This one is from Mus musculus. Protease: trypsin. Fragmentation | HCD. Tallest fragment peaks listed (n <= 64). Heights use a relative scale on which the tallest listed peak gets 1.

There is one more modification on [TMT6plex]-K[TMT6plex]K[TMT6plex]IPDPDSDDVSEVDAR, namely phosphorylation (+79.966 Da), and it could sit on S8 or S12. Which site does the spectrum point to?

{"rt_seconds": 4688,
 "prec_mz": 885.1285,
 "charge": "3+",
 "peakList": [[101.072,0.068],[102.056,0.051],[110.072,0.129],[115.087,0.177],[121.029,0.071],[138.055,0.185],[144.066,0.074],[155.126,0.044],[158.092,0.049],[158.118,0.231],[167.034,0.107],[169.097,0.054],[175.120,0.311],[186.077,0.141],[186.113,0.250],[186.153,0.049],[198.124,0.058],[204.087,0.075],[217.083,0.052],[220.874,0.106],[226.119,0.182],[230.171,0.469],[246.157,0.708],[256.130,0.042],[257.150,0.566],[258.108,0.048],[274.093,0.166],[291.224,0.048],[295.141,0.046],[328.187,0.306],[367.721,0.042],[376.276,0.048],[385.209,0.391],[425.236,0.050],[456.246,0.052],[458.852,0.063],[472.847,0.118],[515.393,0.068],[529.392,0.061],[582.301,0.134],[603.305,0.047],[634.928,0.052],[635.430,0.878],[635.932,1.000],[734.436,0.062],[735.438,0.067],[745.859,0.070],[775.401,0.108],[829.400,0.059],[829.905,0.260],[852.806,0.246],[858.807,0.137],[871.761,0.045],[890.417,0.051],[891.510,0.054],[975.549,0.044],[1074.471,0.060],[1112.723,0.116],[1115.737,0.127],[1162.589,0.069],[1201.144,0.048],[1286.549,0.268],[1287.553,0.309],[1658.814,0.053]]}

The modification is on S8: [TMT6plex]-K[TMT6plex]K[TMT6plex]IPDPDS[Phospho]DDVSEVDAR. The observation of y7+ at 775.401 and y8+ at 890.417 is consistent with S8 and inconsistent with S12.

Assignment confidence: 0.99
Ions assigned:
175.120 y1+
246.157 y2+
775.401 y7+
890.417 y8+
472.847 b2++
529.392 b3++
635.430 b5++
158.092 y1-NH3+
1074.471 y10-H3PO4+
1286.549 y12-H3PO4+
102.056 imm(E)
230.171 cleaved tag
635.932 b5++ 13C
1287.553 y12-H3PO4+ 13C